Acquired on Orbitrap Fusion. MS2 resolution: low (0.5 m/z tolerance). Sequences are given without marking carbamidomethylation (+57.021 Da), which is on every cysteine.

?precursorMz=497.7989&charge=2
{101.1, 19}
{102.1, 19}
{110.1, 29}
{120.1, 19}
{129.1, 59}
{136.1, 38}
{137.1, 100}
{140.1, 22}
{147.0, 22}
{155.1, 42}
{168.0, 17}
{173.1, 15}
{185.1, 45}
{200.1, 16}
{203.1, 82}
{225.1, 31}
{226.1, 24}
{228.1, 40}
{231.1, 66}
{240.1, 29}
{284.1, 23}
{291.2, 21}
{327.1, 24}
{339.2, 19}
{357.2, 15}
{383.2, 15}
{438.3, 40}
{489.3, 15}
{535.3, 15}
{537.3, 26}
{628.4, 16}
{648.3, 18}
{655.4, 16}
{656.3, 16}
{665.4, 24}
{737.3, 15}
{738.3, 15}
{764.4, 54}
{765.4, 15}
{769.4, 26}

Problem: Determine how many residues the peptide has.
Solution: Residue count: 8.

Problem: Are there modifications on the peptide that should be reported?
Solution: Yes. Reportable: a heavy SILAC label on K7 and a heavy SILAC label on K8.

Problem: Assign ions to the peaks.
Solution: y(1) +K(+8.01) 155.1, y(2) +K(+8.01) 291.2, y(3) +F 438.3, y(4) +V 537.3, y(5) +Q 665.4, y(6) +V 764.4, b(2) +TE 231.1, y(1)-H2O 137.1, y(5)-NH3 648.3, a(2) 203.1, immonium F 120.1, y(6) M+1 765.4

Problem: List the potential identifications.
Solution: TEVQVFK(+8.01)K(+8.01)
Estimated probability: 99%

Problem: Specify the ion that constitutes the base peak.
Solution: For m/z 137.1, the assignment is y(1)-H2O: the last residue (K), charge 1+ after loss of water.